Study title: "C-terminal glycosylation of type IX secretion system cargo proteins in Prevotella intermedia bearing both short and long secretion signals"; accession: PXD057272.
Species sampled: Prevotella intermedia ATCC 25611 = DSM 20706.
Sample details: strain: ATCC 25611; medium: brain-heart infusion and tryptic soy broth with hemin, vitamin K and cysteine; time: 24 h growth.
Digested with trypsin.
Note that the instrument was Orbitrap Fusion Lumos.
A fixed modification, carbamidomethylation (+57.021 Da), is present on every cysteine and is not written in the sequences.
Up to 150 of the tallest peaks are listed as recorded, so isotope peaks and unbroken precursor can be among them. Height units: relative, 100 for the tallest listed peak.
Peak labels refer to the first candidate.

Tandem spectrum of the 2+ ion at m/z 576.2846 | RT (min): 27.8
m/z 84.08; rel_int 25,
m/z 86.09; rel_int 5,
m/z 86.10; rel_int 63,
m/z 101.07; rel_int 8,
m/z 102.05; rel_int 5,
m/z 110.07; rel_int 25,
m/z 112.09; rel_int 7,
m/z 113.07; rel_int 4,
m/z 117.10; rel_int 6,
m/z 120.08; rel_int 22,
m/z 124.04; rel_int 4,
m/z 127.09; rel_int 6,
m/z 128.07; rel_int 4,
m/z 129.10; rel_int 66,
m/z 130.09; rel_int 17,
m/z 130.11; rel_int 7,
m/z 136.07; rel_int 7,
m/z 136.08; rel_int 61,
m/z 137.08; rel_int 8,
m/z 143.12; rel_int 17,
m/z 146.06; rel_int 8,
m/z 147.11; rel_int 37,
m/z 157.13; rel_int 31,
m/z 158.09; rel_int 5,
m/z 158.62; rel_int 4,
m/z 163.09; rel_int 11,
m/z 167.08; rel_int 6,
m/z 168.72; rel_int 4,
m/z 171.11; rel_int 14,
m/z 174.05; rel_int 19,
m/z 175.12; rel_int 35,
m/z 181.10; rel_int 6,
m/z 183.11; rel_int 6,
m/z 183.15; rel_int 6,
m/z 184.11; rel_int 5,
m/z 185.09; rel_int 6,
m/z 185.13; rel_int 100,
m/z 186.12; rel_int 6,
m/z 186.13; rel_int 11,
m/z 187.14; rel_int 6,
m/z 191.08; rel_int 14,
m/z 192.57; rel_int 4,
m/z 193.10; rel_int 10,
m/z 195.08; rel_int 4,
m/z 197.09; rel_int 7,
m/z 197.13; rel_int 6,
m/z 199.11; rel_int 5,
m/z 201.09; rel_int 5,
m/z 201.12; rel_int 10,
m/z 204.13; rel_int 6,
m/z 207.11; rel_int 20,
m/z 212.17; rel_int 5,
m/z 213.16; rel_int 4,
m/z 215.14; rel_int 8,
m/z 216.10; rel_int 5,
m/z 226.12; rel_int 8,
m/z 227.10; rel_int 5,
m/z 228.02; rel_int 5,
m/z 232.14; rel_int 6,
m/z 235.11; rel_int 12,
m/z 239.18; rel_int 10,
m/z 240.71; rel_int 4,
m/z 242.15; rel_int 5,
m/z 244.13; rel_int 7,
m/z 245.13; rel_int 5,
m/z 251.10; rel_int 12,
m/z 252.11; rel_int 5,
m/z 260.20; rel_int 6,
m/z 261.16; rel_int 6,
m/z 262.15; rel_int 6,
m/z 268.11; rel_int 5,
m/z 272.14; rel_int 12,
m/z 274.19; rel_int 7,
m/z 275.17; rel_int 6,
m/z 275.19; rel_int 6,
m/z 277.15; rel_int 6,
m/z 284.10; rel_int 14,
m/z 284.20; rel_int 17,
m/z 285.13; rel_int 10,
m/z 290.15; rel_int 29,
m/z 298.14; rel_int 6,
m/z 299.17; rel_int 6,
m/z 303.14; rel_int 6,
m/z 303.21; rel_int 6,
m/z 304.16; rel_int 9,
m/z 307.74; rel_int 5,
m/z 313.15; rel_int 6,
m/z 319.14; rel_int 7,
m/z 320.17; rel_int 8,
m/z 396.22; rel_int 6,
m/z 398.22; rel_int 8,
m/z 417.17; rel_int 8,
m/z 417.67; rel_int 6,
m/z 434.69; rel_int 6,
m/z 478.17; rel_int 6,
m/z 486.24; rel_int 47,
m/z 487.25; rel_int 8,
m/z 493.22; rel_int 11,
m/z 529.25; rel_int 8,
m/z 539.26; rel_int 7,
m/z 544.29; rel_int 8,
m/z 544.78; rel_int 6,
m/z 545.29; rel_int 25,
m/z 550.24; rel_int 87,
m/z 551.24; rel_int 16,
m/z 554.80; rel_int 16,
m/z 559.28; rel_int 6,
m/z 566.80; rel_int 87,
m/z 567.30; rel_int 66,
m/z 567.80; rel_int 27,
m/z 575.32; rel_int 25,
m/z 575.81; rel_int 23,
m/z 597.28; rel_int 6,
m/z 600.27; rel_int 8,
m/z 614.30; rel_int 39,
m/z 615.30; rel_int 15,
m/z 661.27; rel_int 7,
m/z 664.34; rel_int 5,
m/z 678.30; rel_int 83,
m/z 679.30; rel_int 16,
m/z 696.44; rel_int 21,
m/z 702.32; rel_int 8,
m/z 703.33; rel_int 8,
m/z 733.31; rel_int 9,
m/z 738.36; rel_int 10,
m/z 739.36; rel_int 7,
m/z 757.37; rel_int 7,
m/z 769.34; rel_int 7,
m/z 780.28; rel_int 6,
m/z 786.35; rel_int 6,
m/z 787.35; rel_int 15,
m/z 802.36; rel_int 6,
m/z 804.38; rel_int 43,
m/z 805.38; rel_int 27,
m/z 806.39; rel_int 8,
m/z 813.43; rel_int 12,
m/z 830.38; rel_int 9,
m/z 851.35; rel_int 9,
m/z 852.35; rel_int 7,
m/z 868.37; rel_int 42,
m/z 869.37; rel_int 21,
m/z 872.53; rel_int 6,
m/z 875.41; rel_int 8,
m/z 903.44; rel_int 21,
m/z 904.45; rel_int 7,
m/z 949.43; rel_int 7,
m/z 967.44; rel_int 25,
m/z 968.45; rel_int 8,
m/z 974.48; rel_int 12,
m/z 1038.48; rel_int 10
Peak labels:
* 86.10 = imm L/I
* 101.07 = imm Q
* 112.09 = imm R-NH3
* 157.13 = a2
* 158.09 = y1-NH3
* 175.12 = y1
* 185.13 = b2
* 186.13 = b2 13C
* 284.20 = b3
* 434.69 = y7(2+)
* 486.24 = y5-CH4SO
* 487.25 = y5-CH4SO 13C
* 493.22 = y4
* 544.29 = p-CH4SO(2+)
* 550.24 = y5
* 551.24 = y5 13C
* 614.30 = y6-CH4SO
* 615.30 = y6-CH4SO 13C
* 661.27 = y6-NH3
* 678.30 = y6
* 679.30 = y6 13C
* 804.38 = y7-CH4SO
* 805.38 = y7-CH4SO 13C
* 806.39 = y7-CH4SO 13C2
* 851.35 = y7-NH3
* 852.35 = y7-NH3 13C
* 868.37 = y7
* 869.37 = y7 13C
* 903.44 = y8-CH4SO
* 904.45 = y8-CH4SO 13C
* 967.44 = y8
* 968.45 = y8 13C
* 974.48 = y9-CH4SO
* 1038.48 = y9
Peptide: LAVW[Trp->Kynurenin]QGGNM[Oxidation]R
How sure: probable, 90%
Mods: oxidation to kynurenine on W4 and oxidation on M9
Chemical formula: C48H78N16O15S
Monoisotopic mass: 1150.5553 Da
Explained intensity: 40%
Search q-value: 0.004
Precursor neutral mass: 1150.555 Da
Residues whose order the peaks leave open: G7-M9